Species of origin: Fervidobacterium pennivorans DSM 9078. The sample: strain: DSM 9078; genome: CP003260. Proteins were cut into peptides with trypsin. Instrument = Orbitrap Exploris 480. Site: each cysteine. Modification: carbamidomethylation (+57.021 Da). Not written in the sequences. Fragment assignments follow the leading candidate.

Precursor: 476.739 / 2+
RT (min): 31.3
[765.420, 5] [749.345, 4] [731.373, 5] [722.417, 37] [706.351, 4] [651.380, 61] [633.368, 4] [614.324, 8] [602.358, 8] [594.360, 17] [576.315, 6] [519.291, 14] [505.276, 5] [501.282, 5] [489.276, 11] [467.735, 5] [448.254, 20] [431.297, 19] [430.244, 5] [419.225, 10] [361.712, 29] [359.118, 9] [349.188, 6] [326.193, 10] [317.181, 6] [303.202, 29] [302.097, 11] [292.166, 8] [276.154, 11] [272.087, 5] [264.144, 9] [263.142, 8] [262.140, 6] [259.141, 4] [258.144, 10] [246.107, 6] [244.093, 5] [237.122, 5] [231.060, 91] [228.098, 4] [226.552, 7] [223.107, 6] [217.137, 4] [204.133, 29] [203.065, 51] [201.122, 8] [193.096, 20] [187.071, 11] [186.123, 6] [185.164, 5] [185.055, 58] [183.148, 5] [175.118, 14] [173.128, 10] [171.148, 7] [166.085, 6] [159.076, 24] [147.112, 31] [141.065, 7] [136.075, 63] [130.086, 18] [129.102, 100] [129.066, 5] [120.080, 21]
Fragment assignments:
129.066	internal-AG
129.102	y1-H2O
130.086	y1-NH3
136.075	Imm-Y
147.112	y1
159.076	internal-DA-CO
186.123	y2-H2O
187.071	internal-DA
203.065	a2
204.133	y2
231.060	b2
244.093	internal-DAG
292.166	internal-YK
302.097	b3
303.202	y3
326.193	y6^2
349.188	internal-GYK
359.118	b4
361.712	y7^2
419.225	y8^2
431.297	y4
448.254	internal-GYKV
467.735	precursor-H2O^2
594.360	y5
651.380	y6
722.417	y7
749.345	b7
Likeliest peptide: DDAGYKVGK [0.99]
Calculated mass: 951.4662 Da
Intensity explained: 68%
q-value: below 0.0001
From protein: ABC-type dipeptide transport system, periplasmic component (Ferpe_0409, H9UAK6)
Protein positions: 371-379
Species: Fervidobacterium pennivorans
Neutral mass: 951.463 Da
Order not shown by the fragments: none